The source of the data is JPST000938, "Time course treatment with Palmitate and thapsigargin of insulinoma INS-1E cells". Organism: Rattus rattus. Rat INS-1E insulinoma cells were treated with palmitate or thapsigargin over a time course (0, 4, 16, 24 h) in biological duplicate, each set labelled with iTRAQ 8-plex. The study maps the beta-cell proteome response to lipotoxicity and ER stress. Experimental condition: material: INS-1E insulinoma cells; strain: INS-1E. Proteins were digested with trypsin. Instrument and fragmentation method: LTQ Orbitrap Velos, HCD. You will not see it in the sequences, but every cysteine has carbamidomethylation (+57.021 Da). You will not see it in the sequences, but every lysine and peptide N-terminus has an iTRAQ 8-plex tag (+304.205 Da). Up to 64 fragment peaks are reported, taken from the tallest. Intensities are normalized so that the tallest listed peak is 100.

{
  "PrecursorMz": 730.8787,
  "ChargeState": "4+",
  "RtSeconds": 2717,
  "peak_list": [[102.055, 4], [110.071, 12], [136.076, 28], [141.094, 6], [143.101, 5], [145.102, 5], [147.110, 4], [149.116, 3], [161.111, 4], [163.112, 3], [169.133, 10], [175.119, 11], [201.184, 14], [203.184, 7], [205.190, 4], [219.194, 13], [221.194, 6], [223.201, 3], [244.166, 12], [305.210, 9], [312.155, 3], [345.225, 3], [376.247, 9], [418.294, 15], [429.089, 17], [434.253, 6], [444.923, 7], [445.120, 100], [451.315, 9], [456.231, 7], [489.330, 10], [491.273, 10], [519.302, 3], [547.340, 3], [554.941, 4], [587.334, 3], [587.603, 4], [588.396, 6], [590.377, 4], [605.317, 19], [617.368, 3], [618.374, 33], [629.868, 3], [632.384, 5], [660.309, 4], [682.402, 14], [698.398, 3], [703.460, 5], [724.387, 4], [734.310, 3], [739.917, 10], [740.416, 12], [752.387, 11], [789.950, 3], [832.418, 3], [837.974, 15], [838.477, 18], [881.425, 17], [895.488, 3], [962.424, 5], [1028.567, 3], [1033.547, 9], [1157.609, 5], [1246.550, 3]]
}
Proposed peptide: ADNFEYSDPVDGSISKNQGLR
Estimated confidence: high, 99%
Chemical formula: C112[13C]14H198N34[15N]2O43
Protein: Phosphoglucomutase-1 (Pgm1, P38652)
Measured neutral mass: 2919.486 Da
Order taken from the database: Y6-S7, P9-V10, G12-Q18, G19-L20
Matched peaks: 102.055 is Imm-E; 136.076 is Imm-Y; 175.119 is y1; 305.210 is cleaved tag; 312.155 is int. DPV; 345.225 is y3; 376.247 is b1; 491.273 is b2; 605.317 is b3; 682.402 is y10++; 724.387 is a4; 739.917 is y11++; 740.416 is y11++ iso1; 752.387 is b4; 837.974 is y13++; 838.477 is y13++ iso1; 881.425 is b5; 895.488 is y14++; 1246.550 is b8